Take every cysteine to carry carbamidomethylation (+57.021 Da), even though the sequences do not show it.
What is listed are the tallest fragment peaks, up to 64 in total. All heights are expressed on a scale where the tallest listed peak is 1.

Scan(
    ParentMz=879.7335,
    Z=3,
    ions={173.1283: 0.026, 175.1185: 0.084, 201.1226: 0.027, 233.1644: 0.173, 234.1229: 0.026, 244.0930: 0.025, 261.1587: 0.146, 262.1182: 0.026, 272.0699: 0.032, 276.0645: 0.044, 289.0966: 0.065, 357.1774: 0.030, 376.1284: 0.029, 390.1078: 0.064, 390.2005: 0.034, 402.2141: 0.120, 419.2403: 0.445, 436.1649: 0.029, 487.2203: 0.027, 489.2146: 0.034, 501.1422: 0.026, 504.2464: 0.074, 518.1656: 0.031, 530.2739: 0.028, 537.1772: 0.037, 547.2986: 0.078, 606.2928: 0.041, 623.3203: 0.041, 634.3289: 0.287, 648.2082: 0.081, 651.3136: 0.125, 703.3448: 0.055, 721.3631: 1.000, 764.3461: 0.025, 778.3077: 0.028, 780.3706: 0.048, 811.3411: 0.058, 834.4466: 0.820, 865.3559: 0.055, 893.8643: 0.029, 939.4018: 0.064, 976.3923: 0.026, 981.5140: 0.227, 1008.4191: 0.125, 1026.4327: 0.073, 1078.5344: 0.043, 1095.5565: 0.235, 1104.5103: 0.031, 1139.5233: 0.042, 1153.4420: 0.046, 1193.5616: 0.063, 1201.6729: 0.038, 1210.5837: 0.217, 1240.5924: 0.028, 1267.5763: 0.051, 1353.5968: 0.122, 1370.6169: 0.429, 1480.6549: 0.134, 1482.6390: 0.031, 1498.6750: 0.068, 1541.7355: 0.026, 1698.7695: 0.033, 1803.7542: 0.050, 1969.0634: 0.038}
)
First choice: FLENFCQSLQCDNFLSSQPFR [near certain]
Calculated monoisotopic mass: 2636.1788 Da | Share of listed intensity explained: 90% | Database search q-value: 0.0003 | Source protein: Scm polycomb group protein like 2 (Scml2, B1AVB3) | Protein positions: 828-848 | Measured neutral mass: 2636.179 Da | Residues the ladder does not order: F1-L2, P19-F20
Annotated peaks:
mz,ion
175.1185,y1
419.2403,y3
547.2986,y4
634.3289,y5
721.3631,y6
834.4466,y7
981.5140,y8
1095.5565,y9
1210.5837,y10
1370.6169,y11
1498.6750,y12
261.1587,b2
390.2005,b3
504.2464,b4
651.3136,b5
811.3411,b6
939.4018,b7
1026.4327,b8
1139.5233,b9
1267.5763,b10
1803.7542,b14
402.2141,y3-NH3
530.2739,y4-NH3
703.3448,y6-H2O
1078.5344,y9-NH3
1193.5616,y10-NH3
1353.5968,y11-NH3
1480.6549,y12-H2O
487.2203,b4-NH3
1008.4191,b8-H2O
233.1644,a2
623.3203,a5
173.1283,int. SL-CO
201.1226,int. SL
234.1229,int. NF-CO
244.0930,int. EN
262.1182,int. NF
276.0645,int. CD
289.0966,int. CQ
357.1774,int. LEN
376.1284,int. CQS
390.1078,int. CDN
436.1649,int. FCQ
489.2146,int. CQSL
518.1656,int. QCDN
537.1772,int. CDNF

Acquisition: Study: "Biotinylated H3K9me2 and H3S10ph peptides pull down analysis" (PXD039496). In terms of species, the sample is from Mus musculus. Mouse spermatogonial stem cells were differentiated in vitro for 48 h by co-culture with testicular somatic cells, and lysates were used for pull-down with biotinylated histone H3 peptides. Unmodified H3, H3K9me2 and H3S10ph peptide baits (three replicates each) were compared to identify modification-specific binding proteins. Experimental condition: strain: EGFP-SSC cell line; material: spermatogonial stem cell lysate; treatment: H3S10ph peptide bait; time: 48 h differentiation co-culture; extract: biotin-streptavidin peptide pull-down, on-bead digest. The peptides result from digestion with trypsin. Recorded on Orbitrap Fusion Lumos. Where isotope peaks gave a fragment's charge, it was converted to its singly charged m/z.